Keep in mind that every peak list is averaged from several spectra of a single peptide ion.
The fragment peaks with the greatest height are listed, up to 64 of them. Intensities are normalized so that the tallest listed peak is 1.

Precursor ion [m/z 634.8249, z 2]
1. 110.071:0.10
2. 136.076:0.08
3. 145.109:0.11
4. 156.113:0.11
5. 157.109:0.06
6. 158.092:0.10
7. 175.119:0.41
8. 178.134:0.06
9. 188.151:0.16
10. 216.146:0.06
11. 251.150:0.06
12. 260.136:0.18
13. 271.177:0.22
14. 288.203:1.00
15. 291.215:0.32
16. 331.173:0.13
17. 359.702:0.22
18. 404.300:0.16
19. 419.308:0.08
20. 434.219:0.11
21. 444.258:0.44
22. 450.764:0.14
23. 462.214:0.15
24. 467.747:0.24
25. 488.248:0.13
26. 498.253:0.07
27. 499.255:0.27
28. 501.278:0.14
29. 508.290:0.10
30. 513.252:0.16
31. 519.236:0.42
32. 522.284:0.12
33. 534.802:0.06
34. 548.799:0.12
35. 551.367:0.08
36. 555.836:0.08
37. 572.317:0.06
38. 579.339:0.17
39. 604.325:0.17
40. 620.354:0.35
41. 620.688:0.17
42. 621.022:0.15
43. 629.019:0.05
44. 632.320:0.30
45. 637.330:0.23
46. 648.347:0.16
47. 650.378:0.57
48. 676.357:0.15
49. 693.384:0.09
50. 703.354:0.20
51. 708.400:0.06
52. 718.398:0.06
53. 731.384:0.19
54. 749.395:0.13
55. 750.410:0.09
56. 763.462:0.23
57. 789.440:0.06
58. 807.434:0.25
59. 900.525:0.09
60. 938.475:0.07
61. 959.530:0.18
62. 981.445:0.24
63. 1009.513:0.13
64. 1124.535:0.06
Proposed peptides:
1. (+144.10)-DAMGIAYDLR	0.99
Calculated monoisotopic mass: 1267.6353 Da; Backbone bonds with an ion: 8 of 9; Stretches of unproven order: Y7-D8
Fragment assignments: 136.076 Y immonium | 145.109 whole tag | 157.109 y1-18 | 158.092 y1-17 | 175.119 y1 | 260.136 b1 | 271.177 y2-17 | 288.203 y2 | 331.173 b2 | 434.219 a3 | 462.214 b3 | 519.236 b4 | 604.325 a5 | 632.320 b5 | 637.330 y5 | 703.354 b6 | 750.410 y6 | 807.434 y7 | 938.475 y8 | 981.445 b8 | 1009.513 y9

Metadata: Sample from Plasmodium falciparum. Fragmentation: HCD.